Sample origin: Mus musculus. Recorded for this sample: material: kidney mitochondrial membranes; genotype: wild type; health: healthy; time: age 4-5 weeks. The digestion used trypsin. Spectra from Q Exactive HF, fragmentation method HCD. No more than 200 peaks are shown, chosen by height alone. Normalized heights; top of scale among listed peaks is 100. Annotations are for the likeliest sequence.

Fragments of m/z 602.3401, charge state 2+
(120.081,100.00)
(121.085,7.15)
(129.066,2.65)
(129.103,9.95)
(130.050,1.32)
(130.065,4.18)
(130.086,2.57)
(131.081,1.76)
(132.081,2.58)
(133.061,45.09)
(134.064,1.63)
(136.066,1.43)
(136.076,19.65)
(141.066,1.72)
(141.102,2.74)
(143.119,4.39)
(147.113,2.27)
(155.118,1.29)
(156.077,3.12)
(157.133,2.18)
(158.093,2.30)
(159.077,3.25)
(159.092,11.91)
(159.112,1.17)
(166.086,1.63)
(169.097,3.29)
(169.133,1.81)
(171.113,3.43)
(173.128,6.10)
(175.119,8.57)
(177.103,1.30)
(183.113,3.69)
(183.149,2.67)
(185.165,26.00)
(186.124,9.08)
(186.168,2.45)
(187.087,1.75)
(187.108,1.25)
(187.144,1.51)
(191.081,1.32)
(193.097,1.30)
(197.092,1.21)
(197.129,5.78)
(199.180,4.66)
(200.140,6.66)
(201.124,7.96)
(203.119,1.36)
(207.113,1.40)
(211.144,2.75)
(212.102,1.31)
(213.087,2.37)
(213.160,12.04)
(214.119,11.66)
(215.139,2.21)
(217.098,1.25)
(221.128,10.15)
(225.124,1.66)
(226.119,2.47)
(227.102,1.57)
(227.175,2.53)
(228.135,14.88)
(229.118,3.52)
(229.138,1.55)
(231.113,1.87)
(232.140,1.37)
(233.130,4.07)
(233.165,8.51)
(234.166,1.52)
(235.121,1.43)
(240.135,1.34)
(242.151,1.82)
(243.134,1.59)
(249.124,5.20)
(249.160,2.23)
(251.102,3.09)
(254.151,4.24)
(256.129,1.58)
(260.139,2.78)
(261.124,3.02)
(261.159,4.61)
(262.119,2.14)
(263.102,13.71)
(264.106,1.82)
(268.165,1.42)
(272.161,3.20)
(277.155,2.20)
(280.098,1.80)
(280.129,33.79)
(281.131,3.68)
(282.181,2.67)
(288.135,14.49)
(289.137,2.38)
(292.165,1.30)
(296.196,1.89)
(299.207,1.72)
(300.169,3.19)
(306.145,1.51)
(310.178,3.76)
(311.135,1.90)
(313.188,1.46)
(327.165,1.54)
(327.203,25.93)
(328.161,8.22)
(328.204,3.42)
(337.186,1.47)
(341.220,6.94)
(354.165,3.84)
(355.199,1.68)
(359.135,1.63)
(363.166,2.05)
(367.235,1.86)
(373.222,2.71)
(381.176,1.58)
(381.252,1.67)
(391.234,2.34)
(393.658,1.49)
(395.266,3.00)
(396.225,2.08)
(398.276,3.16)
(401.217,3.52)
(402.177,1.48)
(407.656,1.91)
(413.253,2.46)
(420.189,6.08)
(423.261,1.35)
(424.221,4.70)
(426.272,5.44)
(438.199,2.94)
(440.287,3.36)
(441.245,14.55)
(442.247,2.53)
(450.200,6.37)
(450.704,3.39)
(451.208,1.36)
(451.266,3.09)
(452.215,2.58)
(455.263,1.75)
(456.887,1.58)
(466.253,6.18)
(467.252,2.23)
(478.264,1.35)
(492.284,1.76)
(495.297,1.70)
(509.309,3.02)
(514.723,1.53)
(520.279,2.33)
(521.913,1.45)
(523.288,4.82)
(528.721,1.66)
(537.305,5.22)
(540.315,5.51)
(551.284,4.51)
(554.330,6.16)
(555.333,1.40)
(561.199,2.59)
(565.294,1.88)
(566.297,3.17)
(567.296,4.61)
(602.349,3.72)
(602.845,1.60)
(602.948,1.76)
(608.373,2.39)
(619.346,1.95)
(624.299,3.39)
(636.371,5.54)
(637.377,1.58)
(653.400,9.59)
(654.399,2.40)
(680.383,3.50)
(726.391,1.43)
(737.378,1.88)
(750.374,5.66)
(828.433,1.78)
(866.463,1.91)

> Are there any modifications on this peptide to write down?
Negative.

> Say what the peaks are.
133.061 y1 +N, 280.129 y2 +F, 381.176 y3 +T, 438.199 y4 +G, 551.284 y5 +I, 213.160 b2 +VI, 327.203 b3 +N, 426.272 b4 +V, 540.315 b5 +N, 653.400 b6 +L, 262.119 y2-H2O, 263.102 y2-NH3, 363.166 y3-H2O, 420.189 y4-H2O, 310.178 b3-NH3, 523.288 b5-NH3, 636.371 b6-NH3, 185.165 a2, 299.207 a3, 398.276 a4, 131.081 int GT-CO, 141.066 int GT-H2O, 143.119 int IG-CO, 159.077 int GT, 171.113 int IG, 186.124 int NV-CO, 199.180 int LI-CO, 200.140 int IN-CO, 214.119 int NV, 221.128 int TF-CO, 227.175 int LI, 228.135 int IN, 231.113 int TF-H2O, 249.124 int TF, 254.151 int IGT-H2O, 272.161 int IGT, 288.135 int GTF-H2O, 306.145 int GTF, 328.161 int NVN, 341.220 int NLI, 440.287 int VNLI, 441.245 int INVN, 120.081 imm(F), 121.085 imm(F) 13C, 134.064 y1 13C, 186.168 a2 13C, 229.138 int IN 13C, 264.106 y2-NH3 13C, 281.131 y2 13C, 289.137 int GTF-H2O 13C, 328.204 b3 13C, 442.247 int INVN 13C, 637.377 b6-NH3 13C, 654.399 b6 13C

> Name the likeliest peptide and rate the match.
VINVNLIGTFN [0.99]

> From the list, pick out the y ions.
y1, y2, y3, y4 and y5.

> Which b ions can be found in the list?
b2, b3, b4, b5 and b6.

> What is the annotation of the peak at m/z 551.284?
m/z 551.284, ion y5, the last 5 residues (IGTFN), charge 1+.

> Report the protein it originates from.
3-hydroxyacyl-CoA dehydrogenase type-2 (Hsd17b10, O08756), residues 117 to 127.